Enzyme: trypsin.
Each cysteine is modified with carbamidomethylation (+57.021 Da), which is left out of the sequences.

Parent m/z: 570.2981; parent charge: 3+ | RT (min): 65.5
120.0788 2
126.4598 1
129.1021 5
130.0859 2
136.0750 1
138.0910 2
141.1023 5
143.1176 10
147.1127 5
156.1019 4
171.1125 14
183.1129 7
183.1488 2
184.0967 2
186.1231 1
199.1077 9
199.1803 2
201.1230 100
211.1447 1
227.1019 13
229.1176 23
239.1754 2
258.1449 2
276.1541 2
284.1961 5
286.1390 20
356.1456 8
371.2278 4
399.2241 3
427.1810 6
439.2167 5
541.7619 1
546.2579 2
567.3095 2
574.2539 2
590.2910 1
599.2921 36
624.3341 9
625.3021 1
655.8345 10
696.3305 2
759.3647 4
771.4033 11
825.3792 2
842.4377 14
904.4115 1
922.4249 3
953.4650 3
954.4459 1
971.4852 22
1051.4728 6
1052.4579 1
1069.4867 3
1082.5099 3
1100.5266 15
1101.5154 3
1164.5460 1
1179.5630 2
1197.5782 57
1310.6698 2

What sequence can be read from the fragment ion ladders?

For the precursor at m/z 570.2981 in charge state 3+, the neutral mass is 1707.872 Da.

For the y series, read from the C-terminus and start from water plus a proton (19.018):
y1 147.1127: +128.0949 = K
y2 276.1541: +129.0414 = E
y3 439.2167: +163.0626 = Y
y4 567.3095: +128.0928 = K
y5 624.3341: +57.0246 = G
y6 771.4033: +147.0692 = F
y7 842.4377: +71.0344 = A
y8 971.4852: +129.0475 = E
y9 1100.5266: +129.0414 = E
y10 1197.5782: +97.0516 = P
y11 1310.6698: +113.0916 = L/I
Remainder from the last y ion to MH+: 398.21 = residues not identified by this step

b series, N-terminal residue first, counted from a proton (1.007):
b2 229.1176: +228.1103 = a gap that may be D + L/I, or E + V, or M + P (this step gives no order)
b3 286.1390: +57.0214 = G
b4 399.2241: +113.0851 = L/I

The steps fix {228.1103}GLLPEEAFGKYEK, where a mass stands for residues that they leave open. Each L may be isoleucine.

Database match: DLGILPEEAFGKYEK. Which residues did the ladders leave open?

- DL: calculated 228.111, observed 228.1103
Calculated mass 1707.872 Da; observed 1707.872 Da.

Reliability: secure
Fragment matches:
m/z 120.08: imm F
m/z 129.10: y1-18
m/z 130.09: y1-17
m/z 136.08: imm Y
m/z 143.12: LG-28 internal
m/z 147.11: y1
m/z 171.11: LG internal
m/z 183.15: LP-28 internal
m/z 186.12: GK internal
m/z 199.11: PE-28 internal
m/z 201.12: a2
m/z 211.14: LP internal
m/z 227.10: PE internal
m/z 229.12: b2
m/z 258.14: a3
m/z 276.15: y2
m/z 284.20: LGI internal
m/z 286.14: b3
m/z 356.15: PEE internal
m/z 371.23: a4
m/z 399.22: b4
m/z 427.18: PEEA internal
m/z 439.22: y3
m/z 541.76: y9-18^2+
m/z 567.31: y4
m/z 574.25: PEEAF internal
m/z 590.29: y10-18^2+
m/z 599.29: y10^2+
m/z 624.33: y5
m/z 655.83: y11^2+
m/z 771.40: y6
m/z 842.44: y7
m/z 953.47: y8-18
m/z 954.45: y8-17
m/z 971.49: y8
m/z 1082.51: y9-18
m/z 1100.53: y9
m/z 1179.56: y10-18
m/z 1197.58: y10
m/z 1310.67: y11